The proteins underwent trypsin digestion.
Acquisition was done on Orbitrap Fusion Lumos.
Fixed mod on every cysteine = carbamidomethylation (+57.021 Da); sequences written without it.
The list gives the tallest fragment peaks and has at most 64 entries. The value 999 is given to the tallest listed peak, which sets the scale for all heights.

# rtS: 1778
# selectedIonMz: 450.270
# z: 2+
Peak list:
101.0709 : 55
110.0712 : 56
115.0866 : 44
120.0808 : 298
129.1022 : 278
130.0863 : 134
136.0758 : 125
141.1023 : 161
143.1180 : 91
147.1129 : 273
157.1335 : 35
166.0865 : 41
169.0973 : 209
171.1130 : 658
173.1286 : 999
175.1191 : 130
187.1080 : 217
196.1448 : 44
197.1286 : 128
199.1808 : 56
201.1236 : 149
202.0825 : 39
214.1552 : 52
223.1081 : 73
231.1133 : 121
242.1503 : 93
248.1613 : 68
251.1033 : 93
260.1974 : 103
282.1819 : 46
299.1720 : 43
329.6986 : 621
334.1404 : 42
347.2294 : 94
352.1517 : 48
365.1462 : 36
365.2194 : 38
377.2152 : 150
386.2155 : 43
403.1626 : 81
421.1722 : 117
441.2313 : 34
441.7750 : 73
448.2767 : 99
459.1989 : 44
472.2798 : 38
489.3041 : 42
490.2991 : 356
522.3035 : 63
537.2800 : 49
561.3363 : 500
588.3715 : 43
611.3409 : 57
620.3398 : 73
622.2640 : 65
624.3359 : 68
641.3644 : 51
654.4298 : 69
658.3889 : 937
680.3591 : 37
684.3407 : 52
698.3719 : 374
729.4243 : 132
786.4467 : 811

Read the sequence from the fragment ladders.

A precursor at m/z 450.270 with charge 2+ means a neutral mass of 898.525 Da.

y ions: C-terminus first, starting mass water plus a proton (19.018):
y1 175.1191: +156.1013 = R
y3 377.2152: +202.0961 = possibly A + M, or T + T (order not shown)
y4 490.2991: +113.0839 = L/I
y5 561.3363: +71.0372 = A
y6 658.3889: +97.0526 = P
y7 729.4243: +71.0354 = A
y8 786.4467: +57.0224 = G
MH+ - last y ion: 113.09 = L/I

Reading from the N-terminal end, the b series starts at a proton (1.007):
b2 171.1130: +170.1057 = possibly A + V, or G + L/I (order not shown)
b3 242.1503: +71.0373 = A

So far the sequence reads LGAPAL[gap 202.0961]R, with masses in place of the unread parts. Each L may be isoleucine.

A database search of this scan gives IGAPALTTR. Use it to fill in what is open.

The gap of 202.0961 is TT, calculated 202.095.
The whole peptide comes to 898.524 Da, against 898.525 measured.

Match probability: 99%
Explained peaks: {"y1 +R": 175.1191, "y3 +TT": 377.2152, "y4 +L": 490.2991, "y5 +A": 561.3363, "y6 +P": 658.3889, "y6²⁺": 329.6986, "y7 +A": 729.4243, "y7²⁺": 365.2194, "y8 +G": 786.4467, "b2 +IG": 171.1130, "b3 +A": 242.1503, "y6-NH3": 641.3644, "a2": 143.1180, "a3": 214.1552, "AP-CO internal": 141.1023, "AP internal": 169.0973, "PAL internal": 282.1819}